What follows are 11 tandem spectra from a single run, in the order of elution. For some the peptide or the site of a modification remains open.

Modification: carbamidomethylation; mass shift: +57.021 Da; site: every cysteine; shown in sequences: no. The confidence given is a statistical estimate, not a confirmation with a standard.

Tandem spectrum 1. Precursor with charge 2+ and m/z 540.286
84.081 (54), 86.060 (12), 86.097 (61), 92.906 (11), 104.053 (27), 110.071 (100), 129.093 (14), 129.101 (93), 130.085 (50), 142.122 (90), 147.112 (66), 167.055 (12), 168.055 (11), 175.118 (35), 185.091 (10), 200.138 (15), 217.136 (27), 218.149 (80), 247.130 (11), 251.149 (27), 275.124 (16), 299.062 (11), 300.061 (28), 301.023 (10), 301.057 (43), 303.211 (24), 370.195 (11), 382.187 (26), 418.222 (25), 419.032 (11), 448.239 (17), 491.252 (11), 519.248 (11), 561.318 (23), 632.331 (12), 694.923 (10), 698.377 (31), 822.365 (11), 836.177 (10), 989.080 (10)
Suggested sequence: MLHHLTEAK (confidence 0.99)
Assigned peaks:
84.081 54 imm. K-17
86.060 12 n/a
86.097 61 imm. L/I
92.906 11 n/a
104.053 27 imm. M
110.071 100 imm. H
129.093 14 n/a
129.101 93 y1-18
130.085 50 y1-17
142.122 90 n/a
147.112 66 y1
167.055 12 n/a
168.055 11 n/a
175.118 35 n/a
185.091 10 n/a
200.138 15 y2-18
217.136 27 a2
218.149 80 y2
247.130 11 HH-28 internal
251.149 27 LH internal
275.124 16 HH internal
299.062 11 n/a
300.061 28 n/a
301.023 10 n/a
301.057 43 n/a
303.211 24 n/a
370.195 11 n/a
382.187 26 b3
418.222 25 y7^2
419.032 11 n/a
448.239 17 y4
491.252 11 a4
519.248 11 b4
561.318 23 y5
632.331 12 b5
694.923 10 n/a
698.377 31 y6
822.365 11 n/a
836.177 10 n/a
989.080 10 n/a

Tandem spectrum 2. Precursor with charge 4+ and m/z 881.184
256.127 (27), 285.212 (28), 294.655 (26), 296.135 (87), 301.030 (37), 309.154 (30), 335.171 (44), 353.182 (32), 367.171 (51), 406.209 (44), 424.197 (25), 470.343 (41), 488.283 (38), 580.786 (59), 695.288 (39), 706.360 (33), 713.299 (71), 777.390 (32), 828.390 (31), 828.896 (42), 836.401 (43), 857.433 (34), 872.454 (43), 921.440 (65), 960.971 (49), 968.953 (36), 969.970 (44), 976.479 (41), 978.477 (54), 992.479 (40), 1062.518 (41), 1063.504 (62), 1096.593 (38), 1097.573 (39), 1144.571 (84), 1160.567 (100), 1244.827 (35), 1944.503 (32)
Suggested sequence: SHAAGGMTPPAALTPSHAPSVPAPSAPAAGSAAM[+15.9949]NINK (confidence 0.90)
Assigned peaks:
256.127 27 APS internal
285.212 28 n/a
294.655 26 n/a
296.135 87 b3
301.030 37 n/a
309.154 30 n/a
335.171 44 n/a
353.182 32 PAPS internal
367.171 51 b4
406.209 44 n/a
424.197 25 b5
470.343 41 n/a
488.283 38 y4
580.786 59 y12^2
695.288 39 b8-18
706.360 33 y6
713.299 71 b8
777.390 32 y7
828.390 31 b18^2
828.896 42 b18^2 M+1
836.401 43 n/a
857.433 34 n/a
872.454 43 y28^3
921.440 65 y9
960.971 49 b21-18^2
968.953 36 n/a
969.970 44 b21^2
976.479 41 n/a
978.477 54 n/a
992.479 40 y10
1062.518 41 n/a
1063.504 62 y11
1096.593 38 n/a
1097.573 39 n/a
1144.571 84 b13-18
1160.567 100 y12
1244.827 35 n/a
1944.503 32 n/a

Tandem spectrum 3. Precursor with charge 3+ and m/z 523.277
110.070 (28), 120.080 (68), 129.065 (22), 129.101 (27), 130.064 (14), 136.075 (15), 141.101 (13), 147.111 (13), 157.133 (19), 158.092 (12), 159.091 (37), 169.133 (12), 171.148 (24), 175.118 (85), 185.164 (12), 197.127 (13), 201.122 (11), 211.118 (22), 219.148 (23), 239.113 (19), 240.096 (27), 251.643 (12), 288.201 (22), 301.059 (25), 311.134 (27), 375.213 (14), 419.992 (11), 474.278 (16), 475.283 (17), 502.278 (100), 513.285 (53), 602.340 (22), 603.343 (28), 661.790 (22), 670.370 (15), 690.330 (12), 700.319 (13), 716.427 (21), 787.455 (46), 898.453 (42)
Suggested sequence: VVGLHFMNPAPVMR (confidence 0.60) / something else (confidence 0.40)
Assigned peaks:
110.070 28 imm. H
120.080 68 imm. F
129.065 22 n/a
129.101 27 n/a
130.064 14 n/a
136.075 15 n/a
141.101 13 n/a
147.111 13 n/a
157.133 19 n/a
158.092 12 y1-17
159.091 37 n/a
169.133 12 n/a
171.148 24 a2
175.118 85 y1
185.164 12 n/a
197.127 13 n/a
201.122 11 n/a
211.118 22 n/a
219.148 23 n/a
239.113 19 n/a
240.096 27 n/a
251.643 12 y4^2
288.201 22 n/a
301.059 25 n/a
311.134 27 n/a
375.213 14 n/a
419.992 11 n/a
474.278 16 n/a
475.283 17 n/a
502.278 100 y4
513.285 53 n/a
602.340 22 n/a
603.343 28 n/a
661.790 22 n/a
670.370 15 y6
690.330 12 n/a
700.319 13 n/a
716.427 21 n/a
787.455 46 n/a
898.453 42 b8

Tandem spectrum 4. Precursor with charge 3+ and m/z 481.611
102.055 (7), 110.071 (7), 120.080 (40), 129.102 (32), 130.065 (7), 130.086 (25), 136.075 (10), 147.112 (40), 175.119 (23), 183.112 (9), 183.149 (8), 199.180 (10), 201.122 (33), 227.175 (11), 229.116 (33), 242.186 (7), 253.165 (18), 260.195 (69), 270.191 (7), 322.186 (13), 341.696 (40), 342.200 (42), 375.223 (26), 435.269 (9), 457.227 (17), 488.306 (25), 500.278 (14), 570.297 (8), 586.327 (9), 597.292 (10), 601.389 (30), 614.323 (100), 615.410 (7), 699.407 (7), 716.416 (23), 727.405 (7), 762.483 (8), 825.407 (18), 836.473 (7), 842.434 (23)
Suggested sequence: LRETNLDLLDLK (confidence 0.99)
Assigned peaks:
102.055 7 imm. E
110.071 7 n/a
120.080 40 n/a
129.102 32 y1-18
130.065 7 n/a
130.086 25 y1-17
136.075 10 n/a
147.112 40 y1
175.119 23 n/a
183.112 9 n/a
183.149 8 n/a
199.180 10 LL-28 internal
201.122 33 LD-28 internal
227.175 11 LL internal
229.116 33 LD internal
242.186 7 y2-18
253.165 18 b2-17
260.195 69 y2
270.191 7 b2
322.186 13 n/a
341.696 40 n/a
342.200 42 LDL internal
375.223 26 y3
435.269 9 n/a
457.227 17 DLLD internal
488.306 25 y4
500.278 14 b4
570.297 8 n/a
586.327 9 a5
597.292 10 b5-17
601.389 30 y5
614.323 100 b5
615.410 7 n/a
699.407 7 a6
716.416 23 y6
727.405 7 b6
762.483 8 n/a
825.407 18 b7-17
836.473 7 n/a
842.434 23 b7

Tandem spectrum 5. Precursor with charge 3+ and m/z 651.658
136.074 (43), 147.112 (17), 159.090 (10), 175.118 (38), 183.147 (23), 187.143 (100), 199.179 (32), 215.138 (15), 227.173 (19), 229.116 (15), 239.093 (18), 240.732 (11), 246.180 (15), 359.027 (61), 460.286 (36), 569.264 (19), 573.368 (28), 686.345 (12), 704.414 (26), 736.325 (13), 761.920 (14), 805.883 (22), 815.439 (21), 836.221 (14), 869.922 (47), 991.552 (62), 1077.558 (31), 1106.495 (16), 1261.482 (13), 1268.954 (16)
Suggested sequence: TIQAERGDCFAMIVVSR (confidence 0.90)
Assigned peaks:
136.074 43 n/a
147.112 17 n/a
159.090 10 n/a
175.118 38 y1
183.147 23 n/a
187.143 100 a2
199.179 32 n/a
215.138 15 b2
227.173 19 n/a
229.116 15 n/a
239.093 18 n/a
240.732 11 n/a
246.180 15 n/a
359.027 61 n/a
460.286 36 y4
569.264 19 n/a
573.368 28 y5
686.345 12 n/a
704.414 26 y6
736.325 13 n/a
761.920 14 n/a
805.883 22 y14^2
815.439 21 n/a
836.221 14 n/a
869.922 47 y15^2
991.552 62 n/a
1077.558 31 n/a
1106.495 16 n/a
1261.482 13 n/a
1268.954 16 n/a

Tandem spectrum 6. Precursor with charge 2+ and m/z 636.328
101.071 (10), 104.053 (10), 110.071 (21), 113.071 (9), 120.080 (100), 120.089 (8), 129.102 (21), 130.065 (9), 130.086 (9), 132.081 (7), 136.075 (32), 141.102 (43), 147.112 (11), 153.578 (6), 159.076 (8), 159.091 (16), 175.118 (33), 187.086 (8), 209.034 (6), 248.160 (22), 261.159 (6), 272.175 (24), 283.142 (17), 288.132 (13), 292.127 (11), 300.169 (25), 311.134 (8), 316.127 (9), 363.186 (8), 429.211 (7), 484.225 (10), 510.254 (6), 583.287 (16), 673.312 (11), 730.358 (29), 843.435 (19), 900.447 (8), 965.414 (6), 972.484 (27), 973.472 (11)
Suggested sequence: LWEIFVGHDR (confidence 0.99)
Assigned peaks:
101.071 10 n/a
104.053 10 n/a
110.071 21 imm. H
113.071 9 n/a
120.080 100 imm. F
120.089 8 n/a
129.102 21 n/a
130.065 9 n/a
130.086 9 n/a
132.081 7 n/a
136.075 32 n/a
141.102 43 n/a
147.112 11 n/a
153.578 6 n/a
159.076 8 n/a
159.091 16 imm. W
175.118 33 y1
187.086 8 n/a
209.034 6 n/a
248.160 22 n/a
261.159 6 IF internal
272.175 24 a2
283.142 17 y5-18^2
288.132 13 WE-28 internal
292.127 11 n/a
300.169 25 b2
311.134 8 n/a
316.127 9 WE internal
363.186 8 n/a
429.211 7 b3
484.225 10 y4
510.254 6 n/a
583.287 16 y5
673.312 11 n/a
730.358 29 y6
843.435 19 y7
900.447 8 n/a
965.414 6 n/a
972.484 27 y8
973.472 11 n/a

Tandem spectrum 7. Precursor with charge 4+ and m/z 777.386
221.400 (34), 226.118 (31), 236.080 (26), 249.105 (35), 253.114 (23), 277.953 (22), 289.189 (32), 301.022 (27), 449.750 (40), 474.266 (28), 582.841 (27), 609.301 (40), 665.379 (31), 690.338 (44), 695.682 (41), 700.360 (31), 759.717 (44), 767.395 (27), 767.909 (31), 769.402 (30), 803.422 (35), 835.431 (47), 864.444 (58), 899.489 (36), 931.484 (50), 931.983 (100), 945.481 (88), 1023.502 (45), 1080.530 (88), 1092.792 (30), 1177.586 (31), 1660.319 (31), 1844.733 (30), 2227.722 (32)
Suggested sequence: YRELLGRPVPFPEDGYHGGYITDVAER (confidence 0.90)
Assigned peaks:
221.400 34 n/a
226.118 31 n/a
236.080 26 n/a
249.105 35 n/a
253.114 23 n/a
277.953 22 n/a
289.189 32 n/a
301.022 27 n/a
449.750 40 n/a
474.266 28 y4
582.841 27 n/a
609.301 40 y11^2
665.379 31 n/a
690.338 44 y6
695.682 41 n/a
700.360 31 n/a
759.717 44 n/a
767.395 27 n/a
767.909 31 n/a
769.402 30 b13-17^2
803.422 35 y7
835.431 47 b14^2
864.444 58 n/a
899.489 36 n/a
931.484 50 n/a
931.983 100 n/a
945.481 88 b16^2
1023.502 45 y9
1080.530 88 y10
1092.792 30 n/a
1177.586 31 n/a
1660.319 31 n/a
1844.733 30 n/a
2227.722 32 n/a

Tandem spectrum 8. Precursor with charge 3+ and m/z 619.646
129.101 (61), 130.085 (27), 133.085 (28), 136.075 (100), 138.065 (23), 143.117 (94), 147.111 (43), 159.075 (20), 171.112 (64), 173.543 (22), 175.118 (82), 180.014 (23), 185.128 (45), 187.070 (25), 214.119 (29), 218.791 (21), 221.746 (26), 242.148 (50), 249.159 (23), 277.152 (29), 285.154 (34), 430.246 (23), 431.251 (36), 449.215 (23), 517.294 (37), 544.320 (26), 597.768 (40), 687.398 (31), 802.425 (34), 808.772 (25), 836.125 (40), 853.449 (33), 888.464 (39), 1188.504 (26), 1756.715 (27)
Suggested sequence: GIAVNYPDPQDGLDALAK (confidence 0.90)
Assigned peaks:
129.101 61 y1-18
130.085 27 y1-17
133.085 28 n/a
136.075 100 imm. Y
138.065 23 n/a
143.117 94 a2
147.111 43 y1
159.075 20 n/a
171.112 64 b2
173.543 22 n/a
175.118 82 n/a
180.014 23 n/a
185.128 45 n/a
187.070 25 n/a
214.119 29 n/a
218.791 21 n/a
221.746 26 n/a
242.148 50 b3
249.159 23 n/a
277.152 29 n/a
285.154 34 AVN internal
430.246 23 n/a
431.251 36 n/a
449.215 23 n/a
517.294 37 y5
544.320 26 n/a
597.768 40 n/a
687.398 31 y7
802.425 34 y8
808.772 25 n/a
836.125 40 n/a
853.449 33 n/a
888.464 39 n/a
1188.504 26 n/a
1756.715 27 n/a

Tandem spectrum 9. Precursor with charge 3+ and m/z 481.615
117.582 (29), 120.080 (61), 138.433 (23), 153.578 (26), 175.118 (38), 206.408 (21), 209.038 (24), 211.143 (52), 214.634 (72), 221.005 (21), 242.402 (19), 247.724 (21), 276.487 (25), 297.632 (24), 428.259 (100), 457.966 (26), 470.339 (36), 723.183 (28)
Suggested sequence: LPLISFTGSVPVGR (confidence 0.60) / something else (confidence 0.40)
Assigned peaks:
117.582 29 n/a
120.080 61 imm. F
138.433 23 n/a
153.578 26 n/a
175.118 38 y1
206.408 21 n/a
209.038 24 n/a
211.143 52 b2
214.634 72 y4^2
221.005 21 n/a
242.402 19 n/a
247.724 21 n/a
276.487 25 n/a
297.632 24 n/a
428.259 100 y4
457.966 26 n/a
470.339 36 n/a
723.183 28 n/a

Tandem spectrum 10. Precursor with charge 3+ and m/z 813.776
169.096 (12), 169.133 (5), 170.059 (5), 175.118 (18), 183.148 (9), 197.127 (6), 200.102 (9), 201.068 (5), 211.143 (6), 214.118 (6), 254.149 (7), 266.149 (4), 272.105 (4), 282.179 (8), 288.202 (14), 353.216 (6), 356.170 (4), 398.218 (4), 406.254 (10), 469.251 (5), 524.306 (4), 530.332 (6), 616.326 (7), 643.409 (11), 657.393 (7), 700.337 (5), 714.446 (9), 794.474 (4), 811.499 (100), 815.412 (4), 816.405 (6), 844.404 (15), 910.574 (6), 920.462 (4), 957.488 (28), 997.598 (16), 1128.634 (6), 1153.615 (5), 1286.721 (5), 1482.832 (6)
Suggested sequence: AAAQFAFHIPVSAMSVPALLELR (confidence 0.99)
Assigned peaks:
169.096 12 PA internal
169.133 5 PV-28 internal
170.059 5 n/a
175.118 18 y1
183.148 9 IP-28 internal
197.127 6 PV internal
200.102 9 AQ internal
201.068 5 n/a
211.143 6 IP internal
214.118 6 b3
254.149 7 n/a
266.149 4 n/a
272.105 4 n/a
282.179 8 PAL internal
288.202 14 y2
353.216 6 n/a
356.170 4 AFH internal
398.218 4 FHI internal
406.254 10 y7^2
469.251 5 AFHI internal
524.306 4 PALLE internal
530.332 6 y4
616.326 7 n/a
643.409 11 y5
657.393 7 n/a
700.337 5 n/a
714.446 9 y6
794.474 4 y7-17
811.499 100 y7
815.412 4 n/a
816.405 6 n/a
844.404 15 b8
910.574 6 y8
920.462 4 n/a
957.488 28 b9
997.598 16 y9
1128.634 6 y10
1153.615 5 b11
1286.721 5 y12
1482.832 6 y14

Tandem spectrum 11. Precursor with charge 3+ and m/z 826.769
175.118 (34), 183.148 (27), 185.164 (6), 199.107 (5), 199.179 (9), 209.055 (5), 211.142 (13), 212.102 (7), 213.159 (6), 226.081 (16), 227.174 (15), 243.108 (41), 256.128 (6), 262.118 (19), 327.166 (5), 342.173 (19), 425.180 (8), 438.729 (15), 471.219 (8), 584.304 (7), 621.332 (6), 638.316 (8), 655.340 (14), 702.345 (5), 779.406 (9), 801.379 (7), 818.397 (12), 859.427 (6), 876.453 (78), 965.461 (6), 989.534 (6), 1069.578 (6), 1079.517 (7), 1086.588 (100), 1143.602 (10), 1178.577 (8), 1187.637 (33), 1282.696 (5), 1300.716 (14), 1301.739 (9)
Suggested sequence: NQVELAYFNVLTPLPGTALFDR (confidence 0.99)
Assigned peaks:
175.118 34 y1
183.148 27 PL-28 internal
185.164 6 VL-28 internal
199.107 5 TP internal
199.179 9 n/a
209.055 5 n/a
211.142 13 PL internal
212.102 7 n/a
213.159 6 VL internal
226.081 16 b2-17
227.174 15 n/a
243.108 41 b2
256.128 6 PGT internal
262.118 19 FN internal
327.166 5 PGTA internal
342.173 19 b3
425.180 8 YFN internal
438.729 15 y8^2
471.219 8 b4
584.304 7 b5
621.332 6 y5
638.316 8 b6-17
655.340 14 b6
702.345 5 n/a
779.406 9 y7
801.379 7 b7-17
818.397 12 b7
859.427 6 y8-17
876.453 78 y8
965.461 6 b8
989.534 6 y9
1069.578 6 y10-17
1079.517 7 b9
1086.588 100 y10
1143.602 10 n/a
1178.577 8 b10
1187.637 33 y11
1282.696 5 y12-18
1300.716 14 y12
1301.739 9 n/a

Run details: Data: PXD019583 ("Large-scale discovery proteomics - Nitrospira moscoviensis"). The sample derives from Nitrospira moscoviensis. Sample details: run type: fraction series; strain: M-1; genome: NZ_CP011801.1; material: cells; medium: NOB mineral salts medium with nitrite; setting: membrane bioreactor, steady state; extract: soluble protein fraction, high pH reversed-phase fractionated; fraction: high pH fraction 8. Protein digestion was performed with trypsin. The mass spectrometer used for acquisition was Q Exactive.